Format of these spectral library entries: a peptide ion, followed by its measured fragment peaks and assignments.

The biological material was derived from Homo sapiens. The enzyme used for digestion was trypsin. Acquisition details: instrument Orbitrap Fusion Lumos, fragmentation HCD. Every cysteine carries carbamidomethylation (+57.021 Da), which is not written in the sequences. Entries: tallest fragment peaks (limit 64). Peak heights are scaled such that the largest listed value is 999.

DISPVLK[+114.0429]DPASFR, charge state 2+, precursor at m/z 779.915
- 134.948 (33)
- 145.994 (39)
- 157.097 (44) (internal SP-CO)
- 169.133 (162) (internal PV-CO)
- 175.118 (72) (y1+)
- 178.213 (462)
- 185.091 (81) (internal SP)
- 197.128 (112) (internal PV)
- 201.123 (398) (a2+)
- 212.175 (44)
- 229.094 (48)
- 229.118 (235) (b2+)
- 284.160 (129) (internal SPV)
- 316.149 (147) (b3+)
- 324.171 (48)
- 409.217 (55) (y3+)
- 471.258 (103) (internal LK[+114.0429]D)
- 512.272 (112) (b5+)
- 524.282 (198) (y8++)
- 552.349 (67) (internal PVLK[+114.0429])
- 565.321 (83)
- 577.310 (964) (y5+)
- 609.345 (83)
- 622.345 (999) (y10++)
- 665.862 (383) (y11++)
- 667.378 (183) (internal PVLK[+114.0429]D)
- 692.337 (430) (y6+)
- 723.393 (65)
- 754.409 (75)
- 934.472 (576) (y7+)
- 1047.557 (663) (y8+)
- 1069.867 (56)
- 1146.627 (141) (y9+)
- 1243.678 (563) (y10+)
- 1330.692 (88) (y11+)
- 1331.718 (100)
- 1332.703 (66)
Estimated confidence: 99%